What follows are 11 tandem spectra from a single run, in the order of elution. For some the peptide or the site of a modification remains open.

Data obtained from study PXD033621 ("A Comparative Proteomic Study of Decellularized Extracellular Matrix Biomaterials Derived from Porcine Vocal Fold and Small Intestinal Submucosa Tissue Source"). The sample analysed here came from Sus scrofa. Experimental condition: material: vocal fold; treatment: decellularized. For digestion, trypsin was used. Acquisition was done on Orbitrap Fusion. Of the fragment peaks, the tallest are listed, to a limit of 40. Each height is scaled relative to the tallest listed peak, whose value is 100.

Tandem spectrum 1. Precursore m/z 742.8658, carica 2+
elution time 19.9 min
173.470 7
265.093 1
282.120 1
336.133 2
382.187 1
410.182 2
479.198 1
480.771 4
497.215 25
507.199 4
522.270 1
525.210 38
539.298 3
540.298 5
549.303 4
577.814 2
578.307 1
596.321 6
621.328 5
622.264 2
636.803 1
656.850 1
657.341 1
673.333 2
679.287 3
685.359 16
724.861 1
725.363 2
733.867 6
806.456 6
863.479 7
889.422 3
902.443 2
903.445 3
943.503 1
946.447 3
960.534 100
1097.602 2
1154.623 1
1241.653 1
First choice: DGASGHPGPIGPP[Oxidation]GPR
P(correct): 65%
Fragment assignments:
internal SGH 282.120
y10++ 480.771
a6 497.215
b6-H2O 507.199
y5-NH3 522.270
b6 525.210
y5 539.298
y11++ 549.303
y12++ 577.814
y6 596.321
y13++ 621.328
b7 622.264
y14++ 656.850
b8 679.287
y15++ 685.359
parent-H2O++ 733.867
y8 806.456
y9 863.479
b10 889.422
y10-NH3 943.503
b11 946.447
y10 960.534
y11 1097.602
y12 1154.623
y13 1241.653

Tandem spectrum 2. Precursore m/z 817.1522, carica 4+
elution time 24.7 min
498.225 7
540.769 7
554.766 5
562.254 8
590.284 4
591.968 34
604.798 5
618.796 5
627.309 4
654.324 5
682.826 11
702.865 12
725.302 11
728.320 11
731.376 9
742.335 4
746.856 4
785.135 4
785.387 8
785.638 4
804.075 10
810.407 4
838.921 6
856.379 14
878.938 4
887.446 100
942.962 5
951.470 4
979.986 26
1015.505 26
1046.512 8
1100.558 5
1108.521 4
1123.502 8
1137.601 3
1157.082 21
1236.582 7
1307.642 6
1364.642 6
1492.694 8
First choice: GAP[Oxidation]GEKGEGGPP[Oxidation]GIAGQPGGTGPP[Oxidation]GPP[Oxidation]GPQGVKGER
P(correct): 30%
Fragment assignments:
b13++ 562.254
y19+++ 591.968
b14++ 618.796
b16++ 682.826
y14++ 702.865
y15++ 731.376
b8 742.335
b17++ 746.856
y34++++ 785.135
y34++++ isotope 785.387
y34++++ 2nd isotope 785.638
y26+++ 804.075
y17++ 810.407
y18++ 838.921
b10 856.379
y19-NH3++ 878.938
y19++ 887.446
y20-NH3++ 942.962
y20++ 951.470
y21++ 979.986
y22++ 1015.505
y34+++ 1046.512
y24++ 1100.558
b13 1123.502
y11 1137.601
y25++ 1157.082
b14 1236.582
b16 1364.642
b17 1492.694

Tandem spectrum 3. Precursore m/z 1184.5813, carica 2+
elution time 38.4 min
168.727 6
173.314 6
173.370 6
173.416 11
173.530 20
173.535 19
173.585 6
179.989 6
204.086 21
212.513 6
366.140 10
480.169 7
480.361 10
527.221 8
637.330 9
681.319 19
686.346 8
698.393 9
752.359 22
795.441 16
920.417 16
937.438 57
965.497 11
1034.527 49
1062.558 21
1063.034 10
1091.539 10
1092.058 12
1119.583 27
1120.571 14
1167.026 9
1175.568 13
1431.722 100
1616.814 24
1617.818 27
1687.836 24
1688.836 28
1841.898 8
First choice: GEGGPP[Oxidation]GIAGQPGGTGPP[Oxidation]GPP[Oxidation]GPQGVK
P(correct): 35%
Fragment assignments:
b8 681.319
y7 698.393
b9 752.359
y8 795.441
b11-NH3 920.417
b11 937.438
y10 965.497
y23++ 1034.527
y11 1062.558
y24++ 1063.034
y25++ 1091.539
y12 1119.583
parent-H2O++ 1175.568
y16 1431.722
y18 1616.814
y18 isotope 1617.818
y19 1687.836
y19 isotope 1688.836

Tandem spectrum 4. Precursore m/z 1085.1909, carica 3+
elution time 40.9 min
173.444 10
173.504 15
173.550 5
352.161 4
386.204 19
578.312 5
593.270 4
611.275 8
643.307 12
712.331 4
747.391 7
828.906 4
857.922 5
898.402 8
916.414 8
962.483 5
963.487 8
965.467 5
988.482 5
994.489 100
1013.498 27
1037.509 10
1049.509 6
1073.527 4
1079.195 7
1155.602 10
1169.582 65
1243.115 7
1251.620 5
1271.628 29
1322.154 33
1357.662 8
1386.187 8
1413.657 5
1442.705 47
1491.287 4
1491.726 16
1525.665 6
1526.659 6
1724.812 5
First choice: GSAGPP[Oxidation]GATGFP[Oxidation]GAAGRVGP[Oxidation]PGPSGNAGPP[Oxidation]GPP[Oxidation]GPAGK
P(correct): 15%
Competing matches: GSAGPP[Oxidation]GATGFP[Oxidation]GAAGRVGPP[Oxidation]GPSGNAGPPGP[Oxidation]P[Oxidation]GPAGK, probability 15%
Same sequence; the site is what is uncertain.
Fragment assignments under the best match:
b5-H2O 352.161
b8-H2O 593.270
b8 611.275
b9 712.331
y19++ 828.906
b11-H2O 898.402
b11 916.414
y11 963.487
y23++ 1013.498
parent-H2O+++ 1079.195
y27++ 1169.582
y28++ 1243.115
y29++ 1271.628
y30++ 1322.154
y31++ 1357.662
y32++ 1386.187
y33++ 1442.705

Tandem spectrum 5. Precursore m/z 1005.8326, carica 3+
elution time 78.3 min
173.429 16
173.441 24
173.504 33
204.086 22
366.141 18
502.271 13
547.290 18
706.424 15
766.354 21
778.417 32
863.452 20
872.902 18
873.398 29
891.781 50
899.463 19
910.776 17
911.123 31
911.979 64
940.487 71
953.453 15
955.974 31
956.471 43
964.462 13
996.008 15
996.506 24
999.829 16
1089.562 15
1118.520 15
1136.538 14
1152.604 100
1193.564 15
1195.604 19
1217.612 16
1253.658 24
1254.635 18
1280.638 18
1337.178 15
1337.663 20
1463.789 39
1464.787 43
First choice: GLDGP[Oxidation]P[Oxidation]GPDGLQGPP[Oxidation]GPP[Oxidation]GTSSVAHGFLITR
P(correct): 35%
Fragment assignments:
y6 706.424
y15++ 778.417
y17++ 863.452
y18++ 911.979
y19++ 940.487
y20-NH3++ 996.008
y20-NH3++ isotope 996.506
parent-H2O+++ 999.829
y22++ 1089.562
b12-H2O 1118.520
b12 1136.538
b13 1193.564
y24++ 1195.604
y26++ 1280.638
y27++ 1337.178

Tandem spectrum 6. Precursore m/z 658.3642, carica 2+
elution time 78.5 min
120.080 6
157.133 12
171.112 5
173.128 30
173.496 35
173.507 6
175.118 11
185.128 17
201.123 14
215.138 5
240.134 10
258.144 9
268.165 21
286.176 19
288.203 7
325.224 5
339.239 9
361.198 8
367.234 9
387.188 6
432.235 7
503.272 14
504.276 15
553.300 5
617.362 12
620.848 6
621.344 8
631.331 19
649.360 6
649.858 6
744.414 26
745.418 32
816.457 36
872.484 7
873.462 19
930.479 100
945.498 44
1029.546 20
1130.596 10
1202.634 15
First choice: IGSIEAQLSELR
P(correct): 99%
Fragment assignments:
b2 171.112
y1 175.118
b3-H2O 240.134
b3 258.144
y2 288.203
internal GSIE 387.188
y4 504.276
b6-H2O 553.300
y5 617.362
parent-H2O++ 649.360
parent-H2O++ isotope 649.858
y6 745.418
y7 816.457
y8 945.498
y11 1202.634
Further peaks fit a co-eluting peptide: LATVGELQAAWR (2+), giving b2 185.128, b3 286.176, y2 361.198, y3 432.235, y4 503.272, y5 631.331, y6 744.414, y7 873.462, y8 930.479, y9 1029.546, y10 1130.596

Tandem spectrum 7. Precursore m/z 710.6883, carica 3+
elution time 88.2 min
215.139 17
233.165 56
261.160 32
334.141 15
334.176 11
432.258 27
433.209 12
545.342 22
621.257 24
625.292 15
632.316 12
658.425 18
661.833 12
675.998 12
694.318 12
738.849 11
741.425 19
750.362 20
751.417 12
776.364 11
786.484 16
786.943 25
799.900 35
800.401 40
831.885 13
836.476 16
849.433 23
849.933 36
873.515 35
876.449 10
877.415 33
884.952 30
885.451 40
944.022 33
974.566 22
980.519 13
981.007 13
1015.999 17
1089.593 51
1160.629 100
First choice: VN[Deamidated]FAVVITDGHVTGSPC[Carboxymethyl]GGIK
P(correct): 90%
Fragment assignments:
internal N[Deamidated]FA 334.141
a3 334.176
b4 433.209
y6 632.316
y15++ 750.362
y8 776.364
y16++ 799.900
y16++ isotope 800.401
y17++ 849.433
y17++ isotope 849.933
y9 877.415
y18++ 884.952
y18++ isotope 885.451
y20++ 1015.999

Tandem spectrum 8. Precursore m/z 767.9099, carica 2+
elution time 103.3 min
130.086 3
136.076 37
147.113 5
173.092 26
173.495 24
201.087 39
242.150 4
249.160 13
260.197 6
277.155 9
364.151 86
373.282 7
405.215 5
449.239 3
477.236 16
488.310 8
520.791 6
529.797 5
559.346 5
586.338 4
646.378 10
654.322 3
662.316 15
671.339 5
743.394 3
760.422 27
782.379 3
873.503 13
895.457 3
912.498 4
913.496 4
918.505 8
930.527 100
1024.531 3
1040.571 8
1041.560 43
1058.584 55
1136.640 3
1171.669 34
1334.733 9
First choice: [Formyl]-AAYLQSLNSADLLK
P(correct): 65%
Competing matches: AAYLQS[Formyl]LNSADLLK, probability 20%
Same sequence; the site is what is uncertain.
Fragment assignments under the best match:
y1-NH3 130.086
immonium Y 136.076
y1 147.113
y2 260.197
y3 373.282
internal YLQ 405.215
y4 488.310
y5 559.346
y6 646.378
b6 662.316
y7-NH3 743.394
y7 760.422
y8 873.503

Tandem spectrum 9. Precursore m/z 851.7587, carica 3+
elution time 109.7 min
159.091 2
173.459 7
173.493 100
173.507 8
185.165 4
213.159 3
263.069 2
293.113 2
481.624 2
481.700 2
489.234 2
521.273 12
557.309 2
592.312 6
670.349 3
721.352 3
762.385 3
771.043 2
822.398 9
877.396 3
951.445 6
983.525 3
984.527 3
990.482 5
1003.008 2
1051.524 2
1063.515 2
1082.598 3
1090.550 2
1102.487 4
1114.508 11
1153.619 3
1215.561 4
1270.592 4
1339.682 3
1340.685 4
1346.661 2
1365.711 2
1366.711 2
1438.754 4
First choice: KLEWPLSEVAEGVYETEAPGGYK selected as M+1
P(correct): 99%
Fragment assignments:
immonium W 159.091
y5 521.273
b4 557.309
y6 592.312
b12++ 670.349
y7 721.352
y8 822.398
y9 951.445
b8 983.525
b8 isotope 984.527
b9 1082.598
y10 1114.508
b10 1153.619
y12 1270.592
b12 1339.682
b12 isotope 1340.685
b13 1438.754

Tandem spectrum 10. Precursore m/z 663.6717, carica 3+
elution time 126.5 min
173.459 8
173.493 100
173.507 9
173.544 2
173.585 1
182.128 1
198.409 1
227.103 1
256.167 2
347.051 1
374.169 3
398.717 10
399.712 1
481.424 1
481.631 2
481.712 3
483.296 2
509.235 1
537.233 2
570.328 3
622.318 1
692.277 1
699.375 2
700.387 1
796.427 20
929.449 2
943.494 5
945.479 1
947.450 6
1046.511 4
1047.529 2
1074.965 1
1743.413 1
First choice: VGVVQFSN[Deamidated]DVFPEFYLK
P(correct): 90%
Fragment assignments:
b3 256.167
internal FPE 374.169
y6++ 398.717
b5 483.296
internal PEFY 537.233
y4 570.328
y5 699.375
y6 796.427
b9-H2O 929.449
y7 943.494
y16++ 945.479
b9 947.450
b10 1046.511

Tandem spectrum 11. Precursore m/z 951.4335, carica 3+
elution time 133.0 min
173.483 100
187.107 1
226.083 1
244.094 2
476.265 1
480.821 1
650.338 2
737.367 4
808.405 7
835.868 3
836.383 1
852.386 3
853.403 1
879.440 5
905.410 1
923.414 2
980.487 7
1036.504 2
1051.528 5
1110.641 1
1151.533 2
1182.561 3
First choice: EK[Carboxymethyl]LC[Carboxymethyl]YVALDFENEMATAASSSSLEK
P(correct): 70%
Fragment assignments:
y4 476.265
y6 650.338
y7 737.367
y8 808.405
b13++ 835.868
b6 852.386
y9 879.440
b7-H2O 905.410
b7 923.414
y10 980.487
b8 1036.504
y11 1051.528
b9 1151.533
y12 1182.561